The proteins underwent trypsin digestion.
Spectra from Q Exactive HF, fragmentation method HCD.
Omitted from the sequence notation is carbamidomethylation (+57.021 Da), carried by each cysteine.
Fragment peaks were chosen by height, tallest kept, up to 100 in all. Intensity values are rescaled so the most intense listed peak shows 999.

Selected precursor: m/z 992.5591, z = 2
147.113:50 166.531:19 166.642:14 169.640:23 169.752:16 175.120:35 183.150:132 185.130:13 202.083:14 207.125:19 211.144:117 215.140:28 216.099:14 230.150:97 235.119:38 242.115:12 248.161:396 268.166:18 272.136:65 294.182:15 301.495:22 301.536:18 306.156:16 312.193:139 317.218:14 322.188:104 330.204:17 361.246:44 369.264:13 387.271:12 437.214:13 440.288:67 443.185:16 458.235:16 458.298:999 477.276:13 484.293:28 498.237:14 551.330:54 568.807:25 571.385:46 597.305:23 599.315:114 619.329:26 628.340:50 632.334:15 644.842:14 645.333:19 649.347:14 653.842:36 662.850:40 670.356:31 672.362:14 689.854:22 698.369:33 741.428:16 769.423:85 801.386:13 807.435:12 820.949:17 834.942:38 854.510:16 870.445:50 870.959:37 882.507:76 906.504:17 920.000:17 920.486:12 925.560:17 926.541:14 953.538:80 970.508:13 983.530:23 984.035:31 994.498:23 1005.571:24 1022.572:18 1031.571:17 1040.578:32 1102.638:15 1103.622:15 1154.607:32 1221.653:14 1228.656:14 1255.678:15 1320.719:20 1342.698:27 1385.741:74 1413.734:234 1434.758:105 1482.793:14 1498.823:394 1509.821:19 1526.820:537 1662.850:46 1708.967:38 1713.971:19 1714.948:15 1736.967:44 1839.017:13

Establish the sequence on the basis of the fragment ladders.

A precursor at m/z 992.5591 with charge 2+ means a neutral mass of 1983.104 Da.

Stepping through the y ions from the C-terminus, beginning from water plus a proton (19.018):
y1 147.113: +128.095 = K
y2 248.161: +101.048 = T
y3 361.246: +113.085 = L/I
y4 458.298: +97.052 = P
y5 571.385: +113.087 = L/I
y? 1031.571: +460.186 = a gap of unknown composition
Spacing between the final y ion and MH+: 952.54 = a gap of unknown composition

In the b series, reading runs from the N-terminus and begins at a proton (1.007):
b? 369.264: +368.257 = a gap of unknown composition
b? 484.293: +115.029 = D
b? 599.315: +115.022 = D
b? 670.356: +71.041 = A
b? 769.423: +99.067 = V
b? 882.507: +113.084 = L/I
b? 953.538: +71.031 = A
b? 1040.578: +87.040 = S
b? 1154.607: +114.029 = N
b? 1342.698: +188.091 = a gap consistent with S + T
b? 1413.734: +71.036 = A
b? 1526.820: +113.086 = L/I
b? 1736.967: +210.147 = a gap consistent with L/I + P
Taking water and the last b ion from MH+ leaves 229.13 = a gap consistent with K + T

Reading, N- to C-terminus: [368.257]DDAVLASN[188.091]ALPLTK (unresolved stretches are given as masses). Each L may be isoleucine.

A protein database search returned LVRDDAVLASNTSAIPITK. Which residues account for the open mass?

368.257 = LVR (calculated 368.254)
188.091 = TS (calculated 188.080)
Calculated mass 1983.100 Da; observed 1983.104 Da.

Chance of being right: 0.99
Peaks accounted for:
| m/z | ion |
|---|---|
| 147.113 | y1 |
| 183.150 | internal IP-CO |
| 185.130 | internal LA |
| 202.083 | internal SN |
| 211.144 | internal IP |
| 215.140 | internal IT |
| 216.099 | internal NT |
| 230.150 | y2-H2O |
| 248.161 | y2 |
| 272.136 | internal RD |
| 294.182 | internal PIT-H2O |
| 312.193 | internal PIT |
| 361.246 | y3 |
| 369.264 | b3 |
| 440.288 | y4-H2O |
| 458.298 | y4 |
| 477.276 | b9 2+ |
| 484.293 | b4 |
| 568.807 | b11-H2O 2+ |
| 571.385 | y5 |
| 599.315 | b5 |
| 619.329 | b12-H2O 2+ |
| 628.340 | b12 2+ |
| 662.850 | b13-H2O 2+ |
| 670.356 | b6 |
| 698.369 | b14-H2O 2+ |
| 741.428 | a7 |
| 769.423 | b7 |
| 854.510 | a8 |
| 882.507 | b8 |
| 926.541 | y9-H2O |
| 953.538 | b9 |
| 984.035 | p-NH3 2+ |
| 1022.572 | b10-H2O |
| 1031.571 | y10 |
| 1040.578 | b10 |
| 1154.607 | b11 |
| 1255.678 | b12 |
| 1342.698 | b13 |
| 1385.741 | a14 |
| 1413.734 | b14 |
| 1498.823 | a15 |
| 1509.821 | b15-NH3 |
| 1526.820 | b15 |
| 1708.967 | a17 |
| 1736.967 | b17 |